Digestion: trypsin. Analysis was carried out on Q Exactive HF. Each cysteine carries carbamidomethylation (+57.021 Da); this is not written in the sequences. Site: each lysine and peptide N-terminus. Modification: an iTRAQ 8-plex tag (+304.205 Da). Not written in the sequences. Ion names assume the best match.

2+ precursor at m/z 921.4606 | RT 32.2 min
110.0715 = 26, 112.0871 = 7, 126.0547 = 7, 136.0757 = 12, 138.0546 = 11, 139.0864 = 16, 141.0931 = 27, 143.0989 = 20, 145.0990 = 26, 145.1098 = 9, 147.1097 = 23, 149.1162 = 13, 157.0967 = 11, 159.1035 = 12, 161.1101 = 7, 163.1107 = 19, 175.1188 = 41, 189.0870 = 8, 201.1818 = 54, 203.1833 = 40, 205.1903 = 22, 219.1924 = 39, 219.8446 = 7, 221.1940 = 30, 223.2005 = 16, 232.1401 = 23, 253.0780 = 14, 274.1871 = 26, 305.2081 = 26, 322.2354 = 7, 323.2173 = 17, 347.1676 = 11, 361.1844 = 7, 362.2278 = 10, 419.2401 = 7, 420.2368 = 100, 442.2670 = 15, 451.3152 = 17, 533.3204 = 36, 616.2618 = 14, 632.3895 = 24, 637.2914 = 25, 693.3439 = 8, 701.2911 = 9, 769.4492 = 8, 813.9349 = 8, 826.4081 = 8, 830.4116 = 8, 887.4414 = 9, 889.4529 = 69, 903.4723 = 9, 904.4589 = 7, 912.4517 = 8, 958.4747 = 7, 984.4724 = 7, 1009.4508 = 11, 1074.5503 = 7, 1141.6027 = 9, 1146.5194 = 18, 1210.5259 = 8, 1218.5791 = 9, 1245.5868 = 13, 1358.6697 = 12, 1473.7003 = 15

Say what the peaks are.
175.12 [y1 +R], 701.29 [y5], 1210.53 [y10], 420.24 [b1 +D], 533.32 [b2 +I], 632.39 [b3 +V], 769.45 [b4 +H], 1141.60 [b8], 637.29 [y5-CH4SO], 1009.45 [y9-CH4SO], 1146.52 [y10-CH4SO], 1245.59 [y11-CH4SO], 1358.67 [y12-CH4SO], 889.45 [precursor-CH4SO^2], 912.45 [precursor-H2O^2], 110.07 [Imm-H], 112.09 [Imm-R-NH3], 136.08 [Imm-Y]

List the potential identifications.
DIVHSGLDYSM(ox)ER (90%)